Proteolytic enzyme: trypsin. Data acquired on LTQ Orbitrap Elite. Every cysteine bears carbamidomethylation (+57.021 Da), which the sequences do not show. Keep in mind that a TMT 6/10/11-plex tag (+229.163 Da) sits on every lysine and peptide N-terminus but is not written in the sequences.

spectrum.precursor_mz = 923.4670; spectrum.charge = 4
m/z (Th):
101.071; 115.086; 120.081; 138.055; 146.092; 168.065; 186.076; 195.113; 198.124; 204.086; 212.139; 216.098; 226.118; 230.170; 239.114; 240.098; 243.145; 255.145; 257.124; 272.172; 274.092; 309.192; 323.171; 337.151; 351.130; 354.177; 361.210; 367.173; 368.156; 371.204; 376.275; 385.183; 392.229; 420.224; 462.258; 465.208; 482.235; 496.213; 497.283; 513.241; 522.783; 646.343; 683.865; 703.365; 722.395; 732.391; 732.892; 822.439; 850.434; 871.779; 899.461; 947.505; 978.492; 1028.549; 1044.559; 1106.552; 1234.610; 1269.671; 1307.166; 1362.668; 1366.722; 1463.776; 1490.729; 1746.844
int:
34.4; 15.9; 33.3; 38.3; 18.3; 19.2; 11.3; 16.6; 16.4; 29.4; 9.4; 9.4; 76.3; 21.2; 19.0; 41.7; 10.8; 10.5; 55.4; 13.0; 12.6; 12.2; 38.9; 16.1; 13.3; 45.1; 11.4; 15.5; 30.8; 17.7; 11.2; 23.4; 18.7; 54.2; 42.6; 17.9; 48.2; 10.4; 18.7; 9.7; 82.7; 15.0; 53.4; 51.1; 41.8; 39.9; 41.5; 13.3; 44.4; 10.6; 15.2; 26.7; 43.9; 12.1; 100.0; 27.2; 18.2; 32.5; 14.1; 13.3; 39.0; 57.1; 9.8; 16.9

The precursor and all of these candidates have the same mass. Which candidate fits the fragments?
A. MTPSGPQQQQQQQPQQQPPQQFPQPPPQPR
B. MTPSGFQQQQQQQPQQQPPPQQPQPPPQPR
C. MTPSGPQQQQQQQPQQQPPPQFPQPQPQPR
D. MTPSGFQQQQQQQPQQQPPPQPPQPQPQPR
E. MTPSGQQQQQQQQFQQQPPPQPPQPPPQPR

Final answer: D, MTPSGFQQQQQQQPQQQPPPQPPQPQPQPR. In terms of matched b and y ions, the counts are 6 for A, 20 for B, 8 for C, 22 for D and 6 for E.

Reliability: 0.99
Assigned peaks: 272.172 [y2] | 497.283 [y4] | 722.395 [y6] | 947.505 [y8] | 1044.559 [y9] | 522.783 [y9(2+)] | 1269.671 [y11] | 1366.722 [y12] | 683.865 [y12(2+)] | 1463.776 [y13] | 732.391 [y13(2+)] | 361.210 [b1] | 462.258 [b2] | 646.343 [b4] | 703.365 [b5] | 850.434 [b6] | 978.492 [b7] | 1106.552 [b8] | 1234.610 [b9] | 1362.668 [b10] | 1490.729 [b11] | 1746.844 [b13] | 255.145 [y2-NH3] | 822.439 [a6] | 195.113 [internal PP] | 198.124 [internal QP-CO] | 226.118 [internal QP] | 257.124 [internal QQ] | 323.171 [internal QPP] | 354.177 [internal QQP] | 385.183 [internal QQQ] | 420.224 [internal QPPP] | 482.235 [internal QQQP] | 513.241 [internal QQQQ] | 101.071 [Imm-Q] | 120.081 [Imm-F] | 230.170 [tag ion] | 732.892 [y13(2+) 13C]